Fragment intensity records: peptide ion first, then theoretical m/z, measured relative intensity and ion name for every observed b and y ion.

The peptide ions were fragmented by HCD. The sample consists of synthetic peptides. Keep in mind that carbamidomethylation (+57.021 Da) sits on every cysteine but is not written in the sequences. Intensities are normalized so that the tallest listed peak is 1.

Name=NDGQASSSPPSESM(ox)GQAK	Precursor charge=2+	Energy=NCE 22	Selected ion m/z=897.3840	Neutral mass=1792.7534
Product m/z	Relative	annotation
415.157	0.15	b4
486.194	0.20	b5
573.226	0.10	b6
637.297	0.10	y6
660.258	0.10	b7
747.290	0.30	b8
782.849	0.15	y16²⁺
950.425	0.05	y9
1047.478	1.00	y10
1134.510	0.20	y11
1221.542	0.15	y12
1308.574	0.20	y13
1379.611	0.15	y14

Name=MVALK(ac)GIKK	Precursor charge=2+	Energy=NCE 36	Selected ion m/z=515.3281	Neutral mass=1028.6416
Product m/z	Relative	annotation
147.113	0.08	y1
231.116	0.35	b2
275.208	0.17	y2
302.153	0.16	b3
308.213	0.02	y5²⁺
364.755	0.04	y6²⁺
388.292	0.03	y3
400.274	0.11	y7²⁺
415.237	0.02	b4
445.313	0.20	y4
449.808	0.07	y8²⁺
615.419	0.29	y5
728.503	0.24	y6
799.540	1.00	y7
898.608	0.17	y8

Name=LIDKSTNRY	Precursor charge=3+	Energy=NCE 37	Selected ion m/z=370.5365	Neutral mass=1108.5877
Product m/z	Relative	annotation
182.081	0.12	y1
338.182	0.04	y2
384.704	0.06	y6²⁺
386.714	0.02	b7²⁺
442.217	0.05	y7²⁺
452.225	0.11	y3
553.273	0.27	y4
640.305	1.00	y5
768.400	0.18	y6
883.427	0.19	y7

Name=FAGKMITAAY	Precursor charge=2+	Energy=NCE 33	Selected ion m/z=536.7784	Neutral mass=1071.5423
Product m/z	Relative	annotation
182.081	1.00	y1
219.113	0.12	b2
253.118	0.31	y2
276.134	0.01	b3
375.204	0.02	b7²⁺
404.229	0.05	b4
410.723	0.04	b8²⁺
425.203	0.01	y4
535.270	0.10	b5
648.354	0.13	b6
749.401	0.08	b7
820.439	0.22	b8
854.444	0.07	y8
891.476	0.10	b9
925.481	0.03	y9

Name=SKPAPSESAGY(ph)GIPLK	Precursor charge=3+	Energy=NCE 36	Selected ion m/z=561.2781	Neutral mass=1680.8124
Product m/z	Relative	annotation
147.113	0.25	y1
157.097	0.03	b3²⁺
216.134	0.21	b2
241.142	0.02	b5²⁺
260.197	0.11	y2
313.187	0.02	b3
357.250	1.00	y3
384.224	0.06	b4
414.207	0.05	y7²⁺
449.725	0.05	y8²⁺
470.334	0.03	y4
481.277	0.01	b5
527.355	0.12	y5
568.309	0.05	b6
649.805	0.03	y12²⁺
697.352	0.08	b7
770.385	0.09	y6
784.384	0.05	b8
827.406	0.34	y7
898.443	0.11	y8
912.442	0.03	b10
985.475	0.09	y9
1201.550	0.02	y11
1212.493	0.02	b12

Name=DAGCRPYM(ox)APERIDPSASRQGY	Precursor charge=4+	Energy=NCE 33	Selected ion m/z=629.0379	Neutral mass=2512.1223
Product m/z	Relative	annotation
182.081	0.13	y1
187.071	0.60	b2
239.103	0.05	y2
244.093	0.07	b3
329.142	0.02	b6²⁺
367.161	0.02	y3
410.674	0.04	b7²⁺
433.212	0.09	y8²⁺
484.192	0.09	b8²⁺
492.579	0.01	y13³⁺
519.710	0.02	b9²⁺
523.262	0.04	y4
560.225	0.06	b5
610.294	0.24	y5
625.318	0.06	y11²⁺
651.976	0.01	y17³⁺
681.331	0.21	y6
689.839	0.04	y12²⁺
704.009	0.07	y18³⁺
738.365	0.48	y13²⁺
757.353	0.15	y19³⁺
767.350	0.06	b13²⁺
768.363	0.12	y7
773.884	0.22	y14²⁺
776.360	1.00	y20³⁺
800.039	0.04	y21³⁺
820.341	0.05	b7
824.864	0.11	b14²⁺
847.402	0.08	y15²⁺
865.416	0.59	y8
977.460	0.04	y17²⁺
980.443	0.02	y9

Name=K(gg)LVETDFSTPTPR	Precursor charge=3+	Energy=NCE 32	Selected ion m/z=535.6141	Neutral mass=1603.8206
Product m/z	Relative	annotation
175.119	0.10	y1
235.640	0.21	y4²⁺
272.172	0.10	y2
286.164	0.03	y5²⁺
343.198	0.02	b5²⁺
356.229	0.10	b2
373.219	0.08	y3
455.298	0.17	b3
470.272	1.00	y4
517.761	0.02	b8²⁺
571.320	0.20	y5
658.352	0.24	y6
685.388	0.06	b5
800.415	0.37	b6
805.420	0.05	y7
947.483	0.06	b7
1034.515	0.02	b8

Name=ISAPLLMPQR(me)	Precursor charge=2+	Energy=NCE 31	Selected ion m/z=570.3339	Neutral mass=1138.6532
Product m/z	Relative	annotation
189.135	0.07	y1
201.123	0.11	b2
369.213	0.04	b4
386.231	0.02	y6²⁺
414.246	0.59	y3
434.757	1.00	y7²⁺
470.276	0.14	y8²⁺
482.297	0.02	b5
545.286	0.69	y4
658.370	0.87	y5
771.455	0.38	y6
868.507	0.94	y7
939.544	0.17	y8
1026.576	0.26	y9

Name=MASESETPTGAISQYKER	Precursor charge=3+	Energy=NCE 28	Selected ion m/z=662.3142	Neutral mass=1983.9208
Product m/z	Relative	annotation
175.119	0.05	y1
203.085	0.39	b2
290.117	0.14	b3
304.162	0.03	y2
405.709	0.04	y6²⁺
419.159	0.05	b4
432.257	0.03	y3
462.251	0.03	y7²⁺
526.280	0.05	y9²⁺
576.804	0.06	y10²⁺
595.320	0.05	y4
625.330	0.95	y11²⁺
675.854	0.48	y12²⁺
723.378	0.04	y5
736.282	0.02	b7
740.376	0.20	y13²⁺
783.892	0.86	y14²⁺
810.410	0.22	y6
848.413	0.26	y15²⁺
891.929	1.00	y16²⁺
923.495	0.11	y7
927.447	0.36	y17²⁺
994.532	0.04	y8
1051.553	0.11	y9
1152.601	0.04	y10
1249.654	0.30	y11
1350.701	0.03	y12

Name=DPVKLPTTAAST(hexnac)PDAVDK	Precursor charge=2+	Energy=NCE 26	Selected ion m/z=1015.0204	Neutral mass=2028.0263
Product m/z	Relative	annotation
213.087	0.03	b2
262.140	0.05	y2
312.155	0.23	b3
432.245	0.07	y4
440.250	0.36	b4
553.334	0.88	b5
644.325	0.17	y6
859.446	0.18	y15²⁺
908.981	0.04	y16²⁺
923.520	0.07	b9
948.452	0.03	y7
957.507	1.00	y17²⁺
1035.484	0.03	y8
1106.521	0.03	y9
1177.558	0.07	y10
1476.706	0.66	y13
1589.791	0.12	y14

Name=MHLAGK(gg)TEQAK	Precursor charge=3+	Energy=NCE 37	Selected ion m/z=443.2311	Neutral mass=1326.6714
Product m/z	Relative	annotation
147.113	0.22	y1
218.150	0.28	y2
269.107	1.00	b2
346.208	0.16	y3
382.191	0.40	b3
453.228	0.11	b4
475.251	0.16	y4
510.249	0.04	b5
576.299	0.35	y5
818.437	0.05	y6
875.458	0.04	y7

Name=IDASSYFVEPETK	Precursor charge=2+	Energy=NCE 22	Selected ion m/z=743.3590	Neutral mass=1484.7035
Product m/z	Relative	annotation
147.113	0.04	y1
229.118	0.52	b2
248.160	0.11	y2
300.155	0.33	b3
377.203	0.02	y3
387.187	0.18	b4
474.256	1.00	y4
550.269	0.02	y9²⁺
593.785	0.02	y10²⁺
603.298	0.57	y5
629.304	0.11	y11²⁺
637.283	0.19	b6
686.817	0.03	y12²⁺
702.367	0.45	y6
784.351	0.12	b7
849.435	0.66	y7
883.420	0.11	b8
1012.499	0.47	y8
1099.531	0.28	y9
1186.563	0.22	y10
1238.558	0.02	b11
1257.600	0.21	y11
1339.605	0.01	b12
1372.627	0.10	y12